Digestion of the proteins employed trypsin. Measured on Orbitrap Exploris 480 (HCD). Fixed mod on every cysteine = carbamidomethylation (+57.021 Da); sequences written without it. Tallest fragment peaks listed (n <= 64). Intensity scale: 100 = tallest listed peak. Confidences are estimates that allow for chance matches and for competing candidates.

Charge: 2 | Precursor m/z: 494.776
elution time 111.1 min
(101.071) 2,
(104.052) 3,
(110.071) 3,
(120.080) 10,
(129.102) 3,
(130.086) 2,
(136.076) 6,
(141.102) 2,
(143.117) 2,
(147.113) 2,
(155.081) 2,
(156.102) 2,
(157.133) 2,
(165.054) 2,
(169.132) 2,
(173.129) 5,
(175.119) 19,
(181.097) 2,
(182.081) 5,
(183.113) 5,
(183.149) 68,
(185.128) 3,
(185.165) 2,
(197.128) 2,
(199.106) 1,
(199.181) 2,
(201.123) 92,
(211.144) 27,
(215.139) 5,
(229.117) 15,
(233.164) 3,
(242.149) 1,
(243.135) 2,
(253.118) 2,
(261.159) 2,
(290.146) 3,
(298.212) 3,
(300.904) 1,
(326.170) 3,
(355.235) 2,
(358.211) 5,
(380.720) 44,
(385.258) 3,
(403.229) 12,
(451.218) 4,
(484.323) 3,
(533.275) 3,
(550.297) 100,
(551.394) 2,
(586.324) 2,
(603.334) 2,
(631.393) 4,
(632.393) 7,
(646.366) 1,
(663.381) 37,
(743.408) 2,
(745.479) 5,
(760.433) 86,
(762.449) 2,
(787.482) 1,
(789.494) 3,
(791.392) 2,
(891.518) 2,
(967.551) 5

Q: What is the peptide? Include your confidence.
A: DLPIFLDR
Est. probability: 0.99

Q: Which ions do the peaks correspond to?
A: immonium F at 120.080, y1 at 175.119, internal-LP-CO at 183.149, a2 at 201.123, internal-LP at 211.144, b2 at 229.117, internal-IF-CO at 233.164, internal-IF at 261.159, y2 at 290.146, b3 at 326.170, internal-PIF at 358.211, y6 2+ at 380.720, y3 at 403.229, y4-NH3 at 533.275, y4 at 550.297, b5 at 586.324, y5 at 663.381, y6-NH3 at 743.408, y6 at 760.433

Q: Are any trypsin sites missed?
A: No, none.

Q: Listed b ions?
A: b2, b3 and b5.

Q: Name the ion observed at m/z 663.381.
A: At m/z 663.381: y5, corresponding to the last 5 residues (IFLDR), charge 1+.